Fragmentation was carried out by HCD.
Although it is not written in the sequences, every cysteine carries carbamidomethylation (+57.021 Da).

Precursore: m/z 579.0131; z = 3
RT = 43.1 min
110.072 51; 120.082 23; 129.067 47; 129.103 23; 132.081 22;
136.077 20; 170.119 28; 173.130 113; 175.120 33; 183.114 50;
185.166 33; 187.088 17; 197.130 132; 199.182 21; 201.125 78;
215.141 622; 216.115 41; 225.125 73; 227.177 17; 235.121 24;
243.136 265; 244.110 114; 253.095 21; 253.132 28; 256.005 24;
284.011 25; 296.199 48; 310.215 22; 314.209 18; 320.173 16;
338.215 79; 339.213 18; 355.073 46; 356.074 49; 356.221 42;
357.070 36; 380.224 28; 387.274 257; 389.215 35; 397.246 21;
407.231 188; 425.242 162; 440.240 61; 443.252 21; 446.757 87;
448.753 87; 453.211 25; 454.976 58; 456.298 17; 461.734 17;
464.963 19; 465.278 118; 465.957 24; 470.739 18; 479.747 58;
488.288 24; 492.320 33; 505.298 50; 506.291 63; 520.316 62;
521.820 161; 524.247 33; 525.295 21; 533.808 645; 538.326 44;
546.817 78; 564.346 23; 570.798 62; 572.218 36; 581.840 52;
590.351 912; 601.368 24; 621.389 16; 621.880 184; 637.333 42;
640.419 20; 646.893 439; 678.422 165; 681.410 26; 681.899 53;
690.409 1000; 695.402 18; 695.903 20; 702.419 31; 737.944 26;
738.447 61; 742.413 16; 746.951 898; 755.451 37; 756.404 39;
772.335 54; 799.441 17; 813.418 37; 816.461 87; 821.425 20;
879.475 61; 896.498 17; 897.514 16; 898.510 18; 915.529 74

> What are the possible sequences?
1. EILSILGLPHRPRPH [very strong]

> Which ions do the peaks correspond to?
253.132,y2
506.291,y4
799.441,y6
896.498,y7
448.753,y7++
505.298,y8++
533.808,y9++
590.351,y10++
646.893,y11++
690.409,y12++
746.951,y13++
243.136,b2
356.221,b3
443.252,b4
235.121,y2-H2O
879.475,y7-NH3
440.240,y7-NH3++
525.295,y9-NH3++
581.840,y10-NH3++
681.410,y12-H2O++
681.899,y12-NH3++
737.944,y13-H2O++
225.125,b2-H2O
425.242,b4-H2O
538.326,b5-H2O
215.141,a2
173.130,LS-CO internal
183.114,LS-H2O internal
199.182,IL-CO internal
201.125,LS internal
227.177,IL internal
296.199,ILS-H2O internal
314.209,ILS internal
110.072,immonium H

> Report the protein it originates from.
Bone morphogenetic protein 7 (BMP7, P18075), residues 57 to 71.

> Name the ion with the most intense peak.
m/z 690.409 is y12++: the last 12 residues (SILGLPHRPRPH), charge 2+.